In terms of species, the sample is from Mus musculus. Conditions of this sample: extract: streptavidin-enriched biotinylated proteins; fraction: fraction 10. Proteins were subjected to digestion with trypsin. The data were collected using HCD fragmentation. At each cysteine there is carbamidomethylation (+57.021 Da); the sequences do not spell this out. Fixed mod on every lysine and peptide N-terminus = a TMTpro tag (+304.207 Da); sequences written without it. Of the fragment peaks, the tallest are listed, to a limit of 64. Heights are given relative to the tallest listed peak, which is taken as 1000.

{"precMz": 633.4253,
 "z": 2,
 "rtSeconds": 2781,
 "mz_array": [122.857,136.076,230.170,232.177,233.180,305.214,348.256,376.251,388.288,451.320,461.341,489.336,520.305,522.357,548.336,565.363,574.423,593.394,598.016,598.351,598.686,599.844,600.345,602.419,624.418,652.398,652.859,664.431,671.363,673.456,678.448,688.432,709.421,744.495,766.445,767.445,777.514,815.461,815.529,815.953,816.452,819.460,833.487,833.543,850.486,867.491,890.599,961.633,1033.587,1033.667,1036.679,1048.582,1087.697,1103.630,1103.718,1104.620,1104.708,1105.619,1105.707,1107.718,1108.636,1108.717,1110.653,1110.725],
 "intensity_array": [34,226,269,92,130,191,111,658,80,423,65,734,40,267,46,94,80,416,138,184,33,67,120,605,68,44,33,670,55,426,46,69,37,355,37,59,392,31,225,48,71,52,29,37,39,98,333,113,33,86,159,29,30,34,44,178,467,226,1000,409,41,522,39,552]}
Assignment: ALIAAAK - fairly high, 95%
Mods: only the fixed ones | Theoretical neutral mass: 1264.8364 Da | Precursor mass error: -0.3 ppm | Share of listed intensity explained: 49% | Backbone bonds with an ion: 6 of 6 | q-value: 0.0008 | Observed mass: 1264.836 Da | Termini: one end was not made by the enzyme | Order not shown by the fragments: none
Ion assignments:
451.320,y1
522.357,y2
593.394,y3
664.431,y4
777.514,y5
890.599,y6
376.251,b1
489.336,b2
602.419,b3
673.456,b4
744.495,b5
815.529,b6
348.256,a1
461.341,a2
574.423,a3
624.418,precursor-H2O²⁺
305.214,whole tag